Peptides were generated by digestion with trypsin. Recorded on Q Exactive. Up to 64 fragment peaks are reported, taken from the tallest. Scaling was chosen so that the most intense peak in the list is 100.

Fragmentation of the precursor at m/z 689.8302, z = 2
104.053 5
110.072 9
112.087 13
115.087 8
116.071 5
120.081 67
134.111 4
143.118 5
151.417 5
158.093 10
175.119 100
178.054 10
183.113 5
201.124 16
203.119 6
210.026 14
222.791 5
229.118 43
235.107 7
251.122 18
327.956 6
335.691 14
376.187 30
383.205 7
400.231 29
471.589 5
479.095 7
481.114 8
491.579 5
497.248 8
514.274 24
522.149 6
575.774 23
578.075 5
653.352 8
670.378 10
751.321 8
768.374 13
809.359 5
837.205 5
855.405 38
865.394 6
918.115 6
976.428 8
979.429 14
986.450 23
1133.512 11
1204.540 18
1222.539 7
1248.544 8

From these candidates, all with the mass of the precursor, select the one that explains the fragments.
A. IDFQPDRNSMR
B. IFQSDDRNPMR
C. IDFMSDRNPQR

C. How many b and y ions does each candidate match? 6 for A, 2 for B and 11 for C.

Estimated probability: 99%
Peak annotations: {"175.119": "y1", "400.231": "y3", "514.274": "y4", "670.378": "y5", "335.691": "y5(2+)", "575.774": "y9(2+)", "229.118": "b2", "376.187": "b3", "865.394": "b7", "979.429": "b8", "1204.540": "b10", "158.093": "y1-NH3", "383.205": "y3-NH3", "497.248": "y4-NH3", "653.352": "y5-NH3", "768.374": "y6-NH3", "855.405": "y7-NH3", "986.450": "y8-NH3", "1133.512": "y9-NH3", "1248.544": "y10-NH3", "201.124": "a2", "104.053": "imm. M", "112.087": "imm. R-NH3", "120.081": "imm. F"}